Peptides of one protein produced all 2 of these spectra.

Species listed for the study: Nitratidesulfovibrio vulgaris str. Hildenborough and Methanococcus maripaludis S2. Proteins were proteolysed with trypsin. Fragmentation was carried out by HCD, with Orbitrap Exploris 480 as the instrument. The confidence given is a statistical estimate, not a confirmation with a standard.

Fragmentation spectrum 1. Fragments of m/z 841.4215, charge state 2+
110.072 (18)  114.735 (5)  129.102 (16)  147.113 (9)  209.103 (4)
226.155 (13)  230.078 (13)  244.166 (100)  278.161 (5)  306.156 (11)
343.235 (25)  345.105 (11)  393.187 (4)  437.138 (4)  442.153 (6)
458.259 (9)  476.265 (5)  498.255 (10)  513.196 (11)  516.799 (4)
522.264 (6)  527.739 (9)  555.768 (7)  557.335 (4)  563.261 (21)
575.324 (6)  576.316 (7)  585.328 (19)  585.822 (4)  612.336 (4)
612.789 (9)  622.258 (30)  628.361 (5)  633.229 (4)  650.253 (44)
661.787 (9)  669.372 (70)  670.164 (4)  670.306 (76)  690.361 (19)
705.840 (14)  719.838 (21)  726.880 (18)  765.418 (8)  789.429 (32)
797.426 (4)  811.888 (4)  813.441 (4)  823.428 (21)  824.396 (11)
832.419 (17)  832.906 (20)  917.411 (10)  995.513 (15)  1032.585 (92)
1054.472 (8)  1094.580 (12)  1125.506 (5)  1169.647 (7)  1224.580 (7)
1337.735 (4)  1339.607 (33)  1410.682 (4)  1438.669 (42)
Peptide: NDDPAHPAVHAVDVPK [99%]
Annotated peaks: 147.113 y1, 244.166 y2, 343.235 y3, 458.259 y4, 557.335 y5, 628.361 y6, 765.418 y7, 1032.585 y10, 516.799 y10²⁺, 1169.647 y11, 585.328 y11²⁺, 1337.735 y13, 669.372 y13²⁺, 726.880 y14²⁺, 230.078 b2, 345.105 b3, 442.153 b4, 513.196 b5, 650.253 b6, 917.411 b9, 1054.472 b10, 527.739 b10²⁺, 1125.506 b11, 563.261 b11²⁺, 1224.580 b12, 612.789 b12²⁺, 1339.607 b13, 670.306 b13²⁺, 1438.669 b14, 719.838 b14²⁺, 129.102 y1-H2O, 226.155 y2-H2O, 576.316 y11-H2O²⁺, 612.336 y12-NH3²⁺, 633.229 b6-NH3, 661.787 b13-NH3²⁺, 622.258 a6, 1410.682 a14, 832.419 precursor-H2O²⁺, 832.906 precursor-NH3²⁺, 209.103 internal AH, 306.156 internal PAH, 476.265 internal PAVHA, 110.072 immonium H

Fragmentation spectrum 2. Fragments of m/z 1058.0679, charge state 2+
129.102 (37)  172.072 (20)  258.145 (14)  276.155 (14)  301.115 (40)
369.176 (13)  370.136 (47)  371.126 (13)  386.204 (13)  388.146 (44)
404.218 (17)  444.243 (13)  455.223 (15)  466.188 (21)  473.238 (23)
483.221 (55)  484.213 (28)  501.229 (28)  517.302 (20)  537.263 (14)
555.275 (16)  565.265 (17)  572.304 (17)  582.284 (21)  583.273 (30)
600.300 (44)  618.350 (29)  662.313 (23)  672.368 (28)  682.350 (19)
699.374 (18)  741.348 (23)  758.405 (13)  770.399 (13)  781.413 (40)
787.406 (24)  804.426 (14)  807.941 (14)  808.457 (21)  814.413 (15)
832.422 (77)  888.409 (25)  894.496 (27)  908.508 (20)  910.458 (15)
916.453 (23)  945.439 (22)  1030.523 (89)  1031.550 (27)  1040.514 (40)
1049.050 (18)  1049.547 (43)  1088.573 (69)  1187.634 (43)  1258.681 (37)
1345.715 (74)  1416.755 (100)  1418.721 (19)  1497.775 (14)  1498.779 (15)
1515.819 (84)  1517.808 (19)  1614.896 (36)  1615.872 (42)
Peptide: NGESIVVASAVGHLYTLQEK [99%]
Annotated peaks: 276.155 y2, 404.218 y3, 517.302 y4, 618.350 y5, 781.413 y6, 894.496 y7, 1031.550 y8, 1088.573 y9, 1187.634 y10, 1258.681 y11, 1345.715 y12, 1416.755 y13, 1515.819 y14, 758.405 y14²⁺, 1614.896 y15, 807.941 y15²⁺, 172.072 b2, 301.115 b3, 388.146 b4, 501.229 b5, 600.300 b6, 699.374 b7, 770.399 b8, 1497.775 b15, 129.102 y1-H2O, 258.145 y2-H2O, 386.204 y3-H2O, 1498.779 y14-NH3, 370.136 b4-H2O, 371.126 b4-NH3, 483.221 b5-H2O, 484.213 b5-NH3, 582.284 b6-H2O, 583.273 b6-NH3, 682.350 b7-NH3, 910.458 b10-H2O, 473.238 a5, 572.304 a6, 1049.050 precursor-H2O²⁺, 1049.547 precursor-NH3²⁺

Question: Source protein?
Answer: DNA topoisomerase 1 (topA, Q6LYN4, Methanococcus maripaludis).

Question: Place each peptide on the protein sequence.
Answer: NGESIVVASAVGHLYTLQEK (39-58), NDDPAHPAVHAVDVPK (358-373).

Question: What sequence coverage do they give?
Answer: A total of 36 of 823 residues (4%).